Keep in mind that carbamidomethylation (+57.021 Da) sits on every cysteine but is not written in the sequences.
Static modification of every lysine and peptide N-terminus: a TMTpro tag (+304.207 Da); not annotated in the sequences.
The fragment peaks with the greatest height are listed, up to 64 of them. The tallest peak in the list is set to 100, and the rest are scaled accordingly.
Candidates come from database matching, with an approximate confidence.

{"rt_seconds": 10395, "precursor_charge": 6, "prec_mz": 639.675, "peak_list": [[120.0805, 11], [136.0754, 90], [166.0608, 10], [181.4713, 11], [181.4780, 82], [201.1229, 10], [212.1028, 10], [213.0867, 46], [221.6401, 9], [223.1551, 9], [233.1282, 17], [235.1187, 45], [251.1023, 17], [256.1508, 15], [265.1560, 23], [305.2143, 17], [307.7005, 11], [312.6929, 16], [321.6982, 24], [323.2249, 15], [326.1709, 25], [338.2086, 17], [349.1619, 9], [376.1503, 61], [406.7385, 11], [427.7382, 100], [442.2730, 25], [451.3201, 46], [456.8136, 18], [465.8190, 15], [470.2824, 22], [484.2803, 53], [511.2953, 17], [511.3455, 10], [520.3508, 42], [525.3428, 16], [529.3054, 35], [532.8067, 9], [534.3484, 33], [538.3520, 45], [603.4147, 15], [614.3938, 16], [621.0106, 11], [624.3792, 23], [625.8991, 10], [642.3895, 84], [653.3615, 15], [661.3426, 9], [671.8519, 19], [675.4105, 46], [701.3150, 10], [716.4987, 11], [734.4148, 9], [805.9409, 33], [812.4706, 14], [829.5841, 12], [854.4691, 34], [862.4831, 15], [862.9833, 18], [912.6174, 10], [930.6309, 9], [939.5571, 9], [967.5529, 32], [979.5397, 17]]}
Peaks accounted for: y1+ +K = 451.32 | y2+ +S = 538.35 | y3+ +H = 675.41 | y3++ = 338.21 | y4+ +H = 812.47 | y4++ = 406.74 | y11++ = 805.94 | y12++ +I = 862.48 | y13+++ +H = 621.01 | y14++ +P = 979.54 | y14+++ = 653.36 | b1+ +H = 442.27 | b1++ = 221.64 | b2+ +S = 529.31 | b2++ = 265.16 | b3+ +L = 642.39 | b3++ = 321.70 | b5+ +PD = 854.47 | b5++ = 427.74 | b6+ +L = 967.55 | b6++ = 484.28 | b7++ +P = 532.81 | b9++ +YD = 671.85 | b2-H2O+ = 511.30 | b2-H2O++ = 256.15 | b3-H2O+ = 624.38 | b3-H2O++ = 312.69 | a3+ = 614.39 | a6+ = 939.56 | int. SL = 201.12 | int. PD = 213.09 | int. PH = 235.12 | int. LPD = 326.17 | int. PYD = 376.15 | int. PHINAQ = 661.34 | int. PDLPYD = 701.32 | immonium Y = 136.08 | cleaved tag = 305.21 | y12++ 13C = 862.98
Best match: HSLPDLPYDYGALEPHINAQIMQLHHSK (secure)
Modifications: only the fixed ones | Intensity explained: 73% | Order taken from the database: P4-D5, Y8-D9, Y10-E14, N18-L24

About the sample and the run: Species listed for the study: Homo sapiens and Mus musculus. Conditions of this sample: run type: fraction series; material: hippocampus; tmt channels: wild type and Crbn knockout mice (4 each); fraction: 10. The proteins had been digested by trypsin. Instrument and fragmentation method: Orbitrap Eclipse, HCD.